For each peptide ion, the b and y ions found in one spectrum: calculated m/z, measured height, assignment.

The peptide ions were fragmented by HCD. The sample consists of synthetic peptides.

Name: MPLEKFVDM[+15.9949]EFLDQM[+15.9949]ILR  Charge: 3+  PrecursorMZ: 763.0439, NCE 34
175.119|44(y1) 229.101|10(b2)
288.203|28(y2) 338.694|4(y5^2)
342.185|22(b3) 401.287|22(y3)
423.233|2(b7^2) 452.750|5(y7^2)
471.227|14(b4) 480.747|3(b8^2)
526.284|4(y8^2) 548.323|20(y4)
554.264|10(b9^2) 599.322|6(b5)
618.786|14(b10^2) 676.381|52(y5)
692.320|4(b11^2) 746.391|9(b6)
791.408|100(y6) 845.459|14(b7)
904.492|67(y7) 908.952|3(y14^2)
960.486|10(b8) 973.474|3(y15^2)
1030.016|2(y16^2) 1051.560|36(y8)
1078.542|8(y17^2) 1107.521|6(b9)
1180.603|12(y9) 1236.564|10(b10)
1327.638|3(y10) 1383.632|5(b11)
1442.665|3(y11) 1541.734|3(y12)
1688.802|3(y13)

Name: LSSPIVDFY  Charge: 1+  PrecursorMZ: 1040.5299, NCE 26
182.081|1(y1) 201.123|1(b2)
288.155|3(b3) 329.150|10(y2)
385.208|21(b4) 444.177|2(y3)
498.292|43(b5) 543.245|12(y4)
597.361|38(b6) 656.329|1(y5)
712.388|45(b7) 753.382|100(y6)
840.414|29(y7) 859.456|42(b8)
927.446|1(y8)

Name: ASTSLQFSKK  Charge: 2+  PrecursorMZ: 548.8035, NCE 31
147.113|50(y1) 159.076|36(b2)
275.208|17(y2) 362.240|20(y3)
375.729|8(y6^2) 419.245|22(y7^2)
469.769|100(y8^2) 509.308|28(y4)
513.285|72(y9^2) 637.367|54(y5)
750.451|42(y6) 837.483|80(y7)
938.531|52(y8) 1025.563|13(y9)

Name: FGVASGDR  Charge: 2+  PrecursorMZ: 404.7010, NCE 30
175.119|18(y1) 205.097|37(b2)
253.122|1(y5^2) 290.146|1(y2)
302.656|1(y6^2) 304.166|11(b3)
347.167|9(y3) 375.203|1(b4)
434.199|45(y4) 505.237|100(y5)
604.305|30(y6) 661.326|64(y7)

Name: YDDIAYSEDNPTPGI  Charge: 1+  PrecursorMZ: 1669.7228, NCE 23
286.176|11(y3) 484.277|21(y5)
598.320|36(y6) 741.309|11(b6)
842.389|9(y8) 929.421|30(y9)
957.384|14(b8) 1072.411|21(b9)
1092.484|19(y10) 1163.521|13(y11)
1186.453|87(b10) 1384.554|100(b12)
1538.628|9(b14)

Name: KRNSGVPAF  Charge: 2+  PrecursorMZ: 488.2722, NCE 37
166.086|25(y1) 237.123|17(y2)
272.154|2(b5^2) 285.203|3(b2)
321.688|8(b6^2) 334.176|47(y3)
370.214|12(b7^2) 399.246|2(b3)
405.733|5(b8^2) 433.245|1(y4)
486.278|3(b4) 543.300|35(b5)
642.368|100(b6) 739.421|1(b7)
810.458|12(b8) 847.442|1(y8)

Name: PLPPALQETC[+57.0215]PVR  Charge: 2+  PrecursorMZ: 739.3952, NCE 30
175.119|3(y1) 211.144|4(b2)
371.240|1(y3) 501.755|1(y8^2)
585.800|9(y10^2) 632.318|2(y5)
634.327|100(y11^2) 761.361|1(y6)
889.420|4(y7) 1002.504|3(y8)
1073.541|4(y9) 1170.594|8(y10)
1267.646|7(y11)

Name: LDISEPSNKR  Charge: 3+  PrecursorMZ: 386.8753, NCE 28
175.119|19(y1) 229.118|43(b2)
301.174|60(y5^2) 342.202|4(b3)
365.696|6(y6^2) 409.212|47(y7^2)
465.754|50(y8^2) 504.289|9(y4)
523.267|61(y9^2) 601.342|100(y5)
730.384|16(y6) 817.416|59(y7)